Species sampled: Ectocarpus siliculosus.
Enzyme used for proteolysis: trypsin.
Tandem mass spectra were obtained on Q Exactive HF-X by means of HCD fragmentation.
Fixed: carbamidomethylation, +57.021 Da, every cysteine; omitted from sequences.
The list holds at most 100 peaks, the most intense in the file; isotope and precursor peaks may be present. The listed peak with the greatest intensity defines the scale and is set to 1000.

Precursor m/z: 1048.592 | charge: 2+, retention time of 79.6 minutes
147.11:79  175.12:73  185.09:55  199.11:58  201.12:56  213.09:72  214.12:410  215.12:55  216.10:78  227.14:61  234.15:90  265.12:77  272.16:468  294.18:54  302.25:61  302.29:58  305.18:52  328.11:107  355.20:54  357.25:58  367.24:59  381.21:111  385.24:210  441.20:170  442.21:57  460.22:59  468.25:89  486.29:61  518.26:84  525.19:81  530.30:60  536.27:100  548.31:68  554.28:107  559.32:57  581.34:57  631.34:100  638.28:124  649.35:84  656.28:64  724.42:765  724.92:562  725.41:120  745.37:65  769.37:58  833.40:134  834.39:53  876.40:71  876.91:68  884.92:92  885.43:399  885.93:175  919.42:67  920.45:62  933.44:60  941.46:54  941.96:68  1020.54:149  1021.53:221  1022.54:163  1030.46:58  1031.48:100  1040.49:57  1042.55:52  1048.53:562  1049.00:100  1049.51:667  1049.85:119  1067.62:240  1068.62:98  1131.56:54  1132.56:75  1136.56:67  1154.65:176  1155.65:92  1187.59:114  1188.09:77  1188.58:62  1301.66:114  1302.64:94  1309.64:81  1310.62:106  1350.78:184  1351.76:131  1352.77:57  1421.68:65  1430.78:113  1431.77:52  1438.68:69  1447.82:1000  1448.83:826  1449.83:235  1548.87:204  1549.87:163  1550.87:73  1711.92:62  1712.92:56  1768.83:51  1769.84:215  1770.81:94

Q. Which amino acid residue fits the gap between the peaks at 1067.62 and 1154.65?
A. It works out to 87.03, which fits serine (S) (residue mass 87.03).

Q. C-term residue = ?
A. Lysine (K).

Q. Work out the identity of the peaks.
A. [(147.11, "y1"), (272.16, "b3"), (294.18, "int(PPV)"), (357.25, "a4"), (367.24, "b4-H2O"), (381.21, "int(PPVS)"), (385.24, "b4"), (530.30, "b5-H2O"), (548.31, "b5"), (559.32, "y5"), (631.34, "b6-H2O"), (649.35, "b6"), (724.42, "y14++"), (724.92, "y14++ isotope"), (725.41, "y14++ 2nd isotope"), (1067.62, "y10"), (1068.62, "y10 isotope"), (1154.65, "y11"), (1155.65, "y11 isotope"), (1350.78, "y13"), (1447.82, "y14"), (1448.83, "y14 isotope"), (1449.83, "y14 2nd isotope"), (1548.87, "y15"), (1549.87, "y15 isotope"), (1550.87, "y15 2nd isotope"), (1711.92, "y16"), (1712.92, "y16 isotope")]

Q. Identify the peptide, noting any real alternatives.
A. SALLYTPPVSPLAQVNGQIK, 99%

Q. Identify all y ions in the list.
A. y1, y5, y10, y11, y13, y14, y15 and y16.

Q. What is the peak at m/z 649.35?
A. At m/z 649.35 the ion is b6, which denotes the first 6 residues (SALLYT), charge 1+.